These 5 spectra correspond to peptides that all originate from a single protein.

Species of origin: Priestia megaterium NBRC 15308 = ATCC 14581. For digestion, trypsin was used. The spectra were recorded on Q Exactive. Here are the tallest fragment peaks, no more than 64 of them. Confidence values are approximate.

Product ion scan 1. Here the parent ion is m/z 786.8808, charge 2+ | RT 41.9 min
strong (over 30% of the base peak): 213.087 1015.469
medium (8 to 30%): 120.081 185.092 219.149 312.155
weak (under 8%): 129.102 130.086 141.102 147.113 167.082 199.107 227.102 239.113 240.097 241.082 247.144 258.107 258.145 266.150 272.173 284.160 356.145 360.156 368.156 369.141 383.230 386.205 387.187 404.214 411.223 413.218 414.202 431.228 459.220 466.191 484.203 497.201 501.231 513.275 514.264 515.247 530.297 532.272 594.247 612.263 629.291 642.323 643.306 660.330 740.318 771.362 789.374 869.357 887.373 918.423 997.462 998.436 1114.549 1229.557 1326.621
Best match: VFPDVPEEQQQEK
Probability: 99%
Ion assignments: 120.081 F immonium | 129.102 y1-H2O | 130.086 y1-NH3 | 147.113 y1 | 219.149 a2 | 247.144 b2 | 258.145 y2-H2O | 312.155 internal PDV | 356.145 internal PEE | 360.156 internal FPD | 386.205 y3-H2O | 387.187 y3-NH3 | 404.214 y3 | 431.228 a4 | 459.220 b4 | 484.203 internal PEEQ | 514.264 y4-H2O | 515.247 y4-NH3 | 532.272 y4 | 612.263 internal PEEQQ | 642.323 y5-H2O | 643.306 y5-NH3 | 660.330 y5 | 740.318 internal PEEQQQ | 771.362 y6-H2O | 789.374 y6 | 918.423 y7 | 997.462 y8-H2O | 998.436 y8-NH3 | 1015.469 y8 | 1229.557 y10 | 1326.621 y11

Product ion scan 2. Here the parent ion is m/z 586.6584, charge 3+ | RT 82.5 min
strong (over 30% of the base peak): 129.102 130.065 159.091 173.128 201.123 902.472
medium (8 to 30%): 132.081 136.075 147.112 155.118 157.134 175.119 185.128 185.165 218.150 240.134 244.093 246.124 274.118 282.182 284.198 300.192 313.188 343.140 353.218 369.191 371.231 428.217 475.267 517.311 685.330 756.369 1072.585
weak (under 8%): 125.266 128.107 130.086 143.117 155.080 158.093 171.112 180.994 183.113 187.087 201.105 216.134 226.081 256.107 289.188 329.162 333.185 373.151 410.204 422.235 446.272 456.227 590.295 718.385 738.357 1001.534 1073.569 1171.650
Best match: ISWSIVAVPSKDWAAK
Probability: 99%
Ion assignments: 129.102 y1-H2O | 130.086 y1-NH3 | 143.117 internal VA-CO | 147.112 y1 | 159.091 W immonium | 171.112 internal VA | 173.128 a2 | 183.113 b2-H2O | 201.123 b2 | 216.134 internal SK | 218.150 y2 | 246.124 internal SW-CO | 256.107 internal SW-H2O | 274.118 internal SW | 282.182 internal SIV-H2O | 284.198 internal IVA | 289.188 y3 | 300.192 internal SIV | 313.188 internal PSK | 329.162 internal WAA | 369.191 b3-H2O | 371.231 internal SIVA | 373.151 internal DWA | 428.217 internal PSKD | 456.227 b4-H2O | 475.267 y4 | 590.295 y5 | 685.330 internal PSKDWA | 718.385 y6 | 902.472 y8 | 1001.534 y9 | 1072.585 y10 | 1171.650 y11

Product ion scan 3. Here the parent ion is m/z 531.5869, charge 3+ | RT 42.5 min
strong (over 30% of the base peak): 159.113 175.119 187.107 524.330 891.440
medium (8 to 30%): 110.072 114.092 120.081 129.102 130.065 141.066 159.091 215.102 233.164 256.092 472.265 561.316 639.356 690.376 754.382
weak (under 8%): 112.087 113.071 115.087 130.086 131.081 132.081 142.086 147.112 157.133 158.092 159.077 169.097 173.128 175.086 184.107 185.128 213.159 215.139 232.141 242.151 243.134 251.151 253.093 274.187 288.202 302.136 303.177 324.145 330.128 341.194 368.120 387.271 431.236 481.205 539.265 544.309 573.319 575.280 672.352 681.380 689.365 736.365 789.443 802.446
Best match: SVDVDWHDDHLVR
Probability: 99%
Ion assignments: 110.072 H immonium | 112.087 R-NH3 immonium | 158.092 y1-NH3 | 159.091 W immonium | 159.113 a2 | 169.097 b2-H2O | 175.119 y1 | 187.107 b2 | 213.159 internal LV | 215.102 internal VD | 251.151 internal HL | 253.093 internal HD | 274.187 y2 | 302.136 b3 | 324.145 internal WH | 330.128 internal DVD | 368.120 internal HDD | 387.271 y3 | 481.205 internal DDHL | 524.330 y4 | 539.265 y8²⁺ | 639.356 y5 | 754.382 y6 | 891.440 y7

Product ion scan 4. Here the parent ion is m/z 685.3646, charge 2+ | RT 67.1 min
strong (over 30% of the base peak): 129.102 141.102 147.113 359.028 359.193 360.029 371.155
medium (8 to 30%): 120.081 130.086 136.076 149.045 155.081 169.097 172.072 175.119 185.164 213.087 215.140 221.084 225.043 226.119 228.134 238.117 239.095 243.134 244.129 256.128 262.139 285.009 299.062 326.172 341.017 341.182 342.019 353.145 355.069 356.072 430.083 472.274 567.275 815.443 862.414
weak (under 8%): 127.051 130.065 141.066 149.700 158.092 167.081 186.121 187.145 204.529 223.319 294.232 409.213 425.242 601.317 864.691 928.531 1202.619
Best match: APGTDLTIELPDK
Probability: 99%
Ion assignments: 129.102 y1-H2O | 130.086 y1-NH3 | 141.102 a2 | 147.113 y1 | 169.097 b2 | 226.119 b3 | 238.117 internal PGT-H2O | 244.129 y2-H2O | 256.128 internal PGT | 262.139 y2 | 326.172 internal LPD | 341.182 y3-H2O | 359.193 y3 | 371.155 internal PGTD | 472.274 y4 | 601.317 y5 | 815.443 y7 | 928.531 y8

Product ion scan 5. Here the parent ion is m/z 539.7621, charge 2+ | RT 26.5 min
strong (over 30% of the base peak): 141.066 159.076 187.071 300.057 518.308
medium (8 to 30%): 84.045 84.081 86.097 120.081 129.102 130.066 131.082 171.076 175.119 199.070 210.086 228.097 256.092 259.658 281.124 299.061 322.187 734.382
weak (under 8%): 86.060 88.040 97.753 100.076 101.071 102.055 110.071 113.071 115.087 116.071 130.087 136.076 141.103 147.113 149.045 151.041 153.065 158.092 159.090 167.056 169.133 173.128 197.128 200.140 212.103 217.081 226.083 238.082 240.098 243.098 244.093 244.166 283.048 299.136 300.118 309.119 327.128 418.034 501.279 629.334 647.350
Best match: ADGTSEPVFR
Probability: 99%
Ion assignments: 84.045 E-H2O immonium | 88.040 D immonium | 102.055 E immonium | 120.081 F immonium | 158.092 y1-NH3 | 159.076 a2 | 175.119 y1 | 187.071 b2 | 226.083 b3-H2O | 244.093 b3 | 322.187 y2 | 327.128 b4-H2O | 501.279 y4-NH3 | 518.308 y4 | 629.334 y5-H2O | 647.350 y5 | 734.382 y6

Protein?
Thermophilic metalloprotease family protein (BG04_5395, A0A0B6ATK2).

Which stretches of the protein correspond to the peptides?
SVDVDWHDDHLVR (54-66), ISWSIVAVPSKDWAAK (140-155), VFPDVPEEQQQEK (156-168), APGTDLTIELPDK (214-226), ADGTSEPVFR (395-404).

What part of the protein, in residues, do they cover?
They cover 16% of the protein, 65 of its 410 residues.